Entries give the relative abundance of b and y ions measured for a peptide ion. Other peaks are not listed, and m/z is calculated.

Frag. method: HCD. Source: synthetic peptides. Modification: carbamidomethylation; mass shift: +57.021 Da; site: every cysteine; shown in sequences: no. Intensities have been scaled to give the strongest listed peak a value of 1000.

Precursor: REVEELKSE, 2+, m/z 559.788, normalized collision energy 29
884.484 [510] = b7+
756.389 [1000] = b6+
643.305 [360] = b5+
514.262 [70] = b4+
486.261 [370] = b8++
476.271 [80] = y4+
442.745 [30] = b7++
363.187 [130] = y3+
235.092 [330] = y2+
148.060 [30] = y1+

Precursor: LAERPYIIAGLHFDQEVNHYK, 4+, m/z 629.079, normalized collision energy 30
1316.602 [31] = y10+
1179.543 [138] = y9+
1084.615 [77] = b10+
1032.474 [169] = y8+
956.556 [77] = b8+
927.481 [92] = b16++
917.448 [77] = y7+
862.960 [62] = b15++
843.472 [861] = b7+
835.918 [554] = y14++
800.741 [831] = y20+++
798.930 [92] = b14++
789.389 [123] = y6+
779.376 [1000] = y13++
777.062 [600] = y19+++
743.857 [385] = y12++
734.048 [62] = y18+++
730.388 [692] = b6+
715.347 [108] = y11++
660.346 [108] = y5+
658.805 [261] = y10++
561.278 [138] = y4+
557.614 [62] = y14+++
519.920 [31] = y13+++
496.241 [15] = y12+++
478.782 [62] = b8++
470.272 [31] = b4+
447.235 [92] = y3+
422.240 [154] = b7++
365.698 [108] = b6++
330.677 [15] = y5++
310.176 [154] = y2+
185.128 [215] = b2+
147.113 [92] = y1+

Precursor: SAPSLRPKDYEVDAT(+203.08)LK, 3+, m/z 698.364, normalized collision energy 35
1458.722 [620] = b13+
1343.695 [150] = b12+
1244.627 [350] = b11+
952.521 [480] = b9+
729.865 [200] = b13++
672.351 [160] = b12++
612.346 [520] = b6+
343.161 [120] = b4+
260.197 [950] = y2+
159.076 [970] = b2+
147.113 [1000] = y1+

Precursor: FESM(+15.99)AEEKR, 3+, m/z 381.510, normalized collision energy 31
866.404 [10] = y7+
779.372 [50] = y6+
632.336 [1000] = y5+
561.299 [430] = y4+
498.227 [50] = y8++
433.705 [290] = y7++
432.257 [300] = y3+
390.189 [120] = y6++
316.672 [130] = y5++
303.214 [360] = y2+
277.118 [80] = b2+
175.119 [370] = y1+